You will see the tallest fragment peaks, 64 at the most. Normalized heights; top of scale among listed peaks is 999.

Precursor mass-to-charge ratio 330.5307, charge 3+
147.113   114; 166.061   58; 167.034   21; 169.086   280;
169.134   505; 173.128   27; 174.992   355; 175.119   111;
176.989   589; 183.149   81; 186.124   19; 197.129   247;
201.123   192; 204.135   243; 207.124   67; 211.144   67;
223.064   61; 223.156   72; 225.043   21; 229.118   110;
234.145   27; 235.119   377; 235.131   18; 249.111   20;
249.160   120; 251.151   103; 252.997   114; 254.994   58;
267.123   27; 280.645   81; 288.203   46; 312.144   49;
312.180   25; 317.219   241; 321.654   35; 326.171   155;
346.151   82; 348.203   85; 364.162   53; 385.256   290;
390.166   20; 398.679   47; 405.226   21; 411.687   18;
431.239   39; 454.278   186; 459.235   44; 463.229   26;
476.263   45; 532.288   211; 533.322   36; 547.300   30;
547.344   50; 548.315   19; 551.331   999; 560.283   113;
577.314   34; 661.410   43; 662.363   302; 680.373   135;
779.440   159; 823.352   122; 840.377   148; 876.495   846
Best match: LPVEPHIGK (tentative, 50%); LPVEPHLGK (tentative, 50%)
Neutral mass: 988.570 Da
Peak identities, taking the likeliest candidate: 147.11 [y1+]; 183.15 [a2+]; 186.12 [y2-H2O+]; 204.14 [y2+]; 211.14 [b2+]; 317.22 [y3+]; 326.17 [internal-PVE]; 346.15 [internal-EPH-H2O]; 348.20 [internal-PHI]; 364.16 [internal-EPH]; 405.23 [internal-PHIG]; 454.28 [y4+]; 463.23 [internal-VEPH]; 551.33 [y5+]; 560.28 [internal-PVEPH]; 662.36 [y6-H2O+]; 680.37 [y6+]; 779.44 [y7+]; 876.50 [y8+]

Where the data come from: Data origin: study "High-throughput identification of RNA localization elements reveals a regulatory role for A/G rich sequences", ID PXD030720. Source species: Mus musculus. Conditions of this sample: material: RNA pull-down eluate from differentiated neuronal cell lysate; extract: desthiobiotinylated RNA affinity purification. Protease used: trypsin. The experiment used Q Exactive HF as its mass spectrometer. Fragment m/z values are singly charged equivalents where a charge could be assigned, and as recorded otherwise.